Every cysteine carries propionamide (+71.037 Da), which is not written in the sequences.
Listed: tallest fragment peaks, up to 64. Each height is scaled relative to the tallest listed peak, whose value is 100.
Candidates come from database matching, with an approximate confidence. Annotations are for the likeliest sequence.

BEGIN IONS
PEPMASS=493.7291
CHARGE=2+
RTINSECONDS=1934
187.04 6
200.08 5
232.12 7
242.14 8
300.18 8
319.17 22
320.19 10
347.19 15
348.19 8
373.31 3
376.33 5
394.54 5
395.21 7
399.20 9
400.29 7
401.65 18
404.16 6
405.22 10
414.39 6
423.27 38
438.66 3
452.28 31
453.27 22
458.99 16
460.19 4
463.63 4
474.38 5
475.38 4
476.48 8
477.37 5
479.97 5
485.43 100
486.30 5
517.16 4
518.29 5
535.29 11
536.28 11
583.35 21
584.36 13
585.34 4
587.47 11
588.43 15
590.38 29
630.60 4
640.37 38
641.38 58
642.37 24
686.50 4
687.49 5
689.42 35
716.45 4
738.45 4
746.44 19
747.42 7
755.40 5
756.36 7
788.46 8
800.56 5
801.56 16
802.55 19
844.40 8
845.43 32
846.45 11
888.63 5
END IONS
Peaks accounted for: 232.12 y(2) +GR; 395.21 y(3) +Y; 452.28 y(4) +G; 583.35 y(5) +M; 640.37 y(6) +G; 844.40 y(8) +GF; 200.08 b(3) +AAG; 347.19 b(4) +F; 404.16 b(5) +G; 535.29 b(6) +M; 755.40 b(8) +GY; 319.17 a(4)
Sequence: AAGFGMGYGR
Match probability: 99%
Error: -0.3 ppm | Intensity explained: 20% | Cleavages seen: 7 of 9 | Measured neutral mass: 985.444 Da

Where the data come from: Metaproteomics of a methanogenic limonene-degrading enrichment culture containing Methanosaeta and the Omnitrophica (OP3) epibiont Candidatus Velamenicoccus archaeovorus, to study its predatory metabolism. Two replicate cultures were split by differential centrifugation into three cell fractions (10kS cells, 100S aggregates, 100S cells), each separated by SDS-PAGE into 10 gel slices. Recorded for this sample: run type: fraction series; organism: Methanosaeta and Candidatus Velamenicoccus archaeovorus (enrichment culture); material: cells; medium: methanogenic medium with limonene as carbon source; fraction: gel slice 10. The sample was digested using trypsin. The instrument was LTQ Orbitrap Velos, and the fragmentation method was CID. Fragment tolerance: 0.5 m/z.